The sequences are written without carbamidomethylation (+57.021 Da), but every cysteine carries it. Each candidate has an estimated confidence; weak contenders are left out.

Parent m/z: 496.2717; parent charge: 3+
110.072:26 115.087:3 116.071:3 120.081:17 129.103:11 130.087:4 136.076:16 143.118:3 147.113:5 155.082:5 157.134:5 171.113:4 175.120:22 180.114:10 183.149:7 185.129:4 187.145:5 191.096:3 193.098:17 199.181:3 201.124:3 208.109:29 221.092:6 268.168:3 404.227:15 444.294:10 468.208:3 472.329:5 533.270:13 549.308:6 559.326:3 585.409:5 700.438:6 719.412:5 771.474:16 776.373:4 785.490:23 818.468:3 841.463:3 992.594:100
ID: GYHSVLLALEGATR
Conf.: probable
Competing matches: -
Elemental formula: C66H107N19O20
Calculated mass: 1485.7940 Da
Precursor mass error: -0.5 ppm
Cleavages seen: 5 of 13
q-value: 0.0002
Protein match: D-lactate dehydrogenase (cytochrome) (SRIMR7_04535, A0ABY3YUR1)
Location: 969-982
Measured neutral mass: 1485.793 Da
Order not fixed by the main ion series: G1-Y2, H3-A8, G11-T13
Fragment annotation:
110.072 26 immonium H
115.087 3 ?
116.071 3 ?
120.081 17 ?
129.103 11 ?
130.087 4 ?
136.076 16 immonium Y
143.118 3 ?
147.113 5 ?
155.082 5 ?
157.134 5 ?
171.113 4 ?
175.120 22 y1
180.114 10 ?
183.149 7 ?
185.129 4 ?
187.145 5 ?
191.096 3 ?
193.098 17 a2
199.181 3 ?
201.124 3 ?
208.109 29 ?
221.092 6 b2
268.168 3 ?
404.227 15 y4
444.294 10 ?
468.208 3 ?
472.329 5 ?
533.270 13 y5
549.308 6 ?
559.326 3 ?
585.409 5 ?
700.438 6 ?
719.412 5 ?
771.474 16 ?
776.373 4 ?
785.490 23 ?
818.468 3 ?
841.463 3 b8
992.594 100 ?

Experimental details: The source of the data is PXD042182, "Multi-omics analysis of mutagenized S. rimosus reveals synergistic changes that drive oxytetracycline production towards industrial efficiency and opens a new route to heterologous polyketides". The sample originates from Streptomyces rimosus subsp. rimosus. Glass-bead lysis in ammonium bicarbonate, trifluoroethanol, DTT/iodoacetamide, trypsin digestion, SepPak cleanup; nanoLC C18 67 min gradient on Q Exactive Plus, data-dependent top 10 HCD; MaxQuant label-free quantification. Sample details: material: cells. The digestion used trypsin. Multiply charged fragments may be listed at their singly charged m/z, since the data were charge-deconvoluted.